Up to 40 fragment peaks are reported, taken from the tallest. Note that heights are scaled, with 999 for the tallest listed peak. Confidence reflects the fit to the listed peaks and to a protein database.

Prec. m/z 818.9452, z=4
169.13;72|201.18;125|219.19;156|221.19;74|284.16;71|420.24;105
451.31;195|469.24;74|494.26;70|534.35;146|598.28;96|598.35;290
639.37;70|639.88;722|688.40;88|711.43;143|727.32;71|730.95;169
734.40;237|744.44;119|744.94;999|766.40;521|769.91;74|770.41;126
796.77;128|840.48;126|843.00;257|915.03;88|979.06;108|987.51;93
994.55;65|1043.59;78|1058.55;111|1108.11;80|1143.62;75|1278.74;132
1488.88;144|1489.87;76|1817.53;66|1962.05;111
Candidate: [iTRAQ8plex]-DIK[iTRAQ8plex]TPDPIPVSGQEEAM[Oxidation]ELM[Oxidation]K[iTRAQ8plex] (0.99)
Mods: an iTRAQ 8-plex tag on the N-terminus, an iTRAQ 8-plex tag on K3, oxidation on M17, oxidation on M20 and an iTRAQ 8-plex tag on K21 | Monoisotopic mass: 3271.7448 Da | Precursor mass error: +2.1 ppm | Bonds covered: 14 of 20 | Observed mass: 3271.752 Da | Residues the ladder does not order: I2-D6, P9-V10, S11-G12
Matched peaks:
284.16 internal PVS
420.24 b1
451.31 y1
469.24 internal PVSGQ
494.26 y5^2
534.35 y2-CH4SO
598.28 internal PVSGQE
598.35 y2
639.88 b6^2
688.40 b7^2
711.43 y3
744.94 b8^2
840.48 y4
843.00 b10^2
915.03 b12^2
979.06 b13^2
987.51 y5
994.55 y6-CH4SO
1043.59 b14^2
1058.55 y6
1108.11 b15^2
1143.62 b16^2
1278.74 b6
1488.88 b8
1489.87 b8 isotope

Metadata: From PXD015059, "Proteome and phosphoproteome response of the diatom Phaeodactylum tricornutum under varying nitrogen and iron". Source species: Phaeodactylum tricornutum. The sample: material: cells; fraction: fraction 1. Mass spectrometer used: LTQ Orbitrap Velos.